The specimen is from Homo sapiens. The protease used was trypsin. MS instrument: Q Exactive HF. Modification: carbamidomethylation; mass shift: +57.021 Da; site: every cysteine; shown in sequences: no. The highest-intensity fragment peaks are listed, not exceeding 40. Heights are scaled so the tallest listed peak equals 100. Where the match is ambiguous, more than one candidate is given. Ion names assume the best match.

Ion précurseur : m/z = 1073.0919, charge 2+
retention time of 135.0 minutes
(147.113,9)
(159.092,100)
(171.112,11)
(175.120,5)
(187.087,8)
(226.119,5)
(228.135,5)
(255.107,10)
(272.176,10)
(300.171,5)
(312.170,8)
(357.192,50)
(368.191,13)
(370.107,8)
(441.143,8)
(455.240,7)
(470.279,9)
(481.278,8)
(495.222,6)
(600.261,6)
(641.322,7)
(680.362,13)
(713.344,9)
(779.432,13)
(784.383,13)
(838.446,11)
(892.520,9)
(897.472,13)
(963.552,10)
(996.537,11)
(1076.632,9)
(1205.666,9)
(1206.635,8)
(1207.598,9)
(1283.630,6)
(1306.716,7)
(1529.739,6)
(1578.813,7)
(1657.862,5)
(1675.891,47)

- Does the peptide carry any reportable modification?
  Modifications to report: none.

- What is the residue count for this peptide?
  It contains 20 residues.

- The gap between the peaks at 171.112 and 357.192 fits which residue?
  The residue mass of tryptophan (W) is 186.079, which matches the gap of 186.080.

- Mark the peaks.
  147.113 y1; 680.362 y6; 779.432 y7; 892.520 y8; 963.552 y9; 1076.632 y10; 1205.666 y11; 1306.716 y12; 1578.813 y15; 1675.891 y16; 838.446 y16(2+); 171.112 b2; 357.192 b3; 470.279 b4; 1657.862 y16-18; 272.176 internal WL-28; 300.171 internal WL; 600.261 internal PGSQTE; 159.092 immonium W

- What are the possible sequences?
  1. AVWLPGSQTELAIVTADFVK (prob. 90%)

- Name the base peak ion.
  Ion: immonium W. m/z: 159.092. Corresponds to the immonium ion of tryptophan.

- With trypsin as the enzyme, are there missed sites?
  None present.

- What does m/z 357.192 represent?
  Peak at m/z 357.192, assigned b3: the first 3 residues (AVW), charge 1+.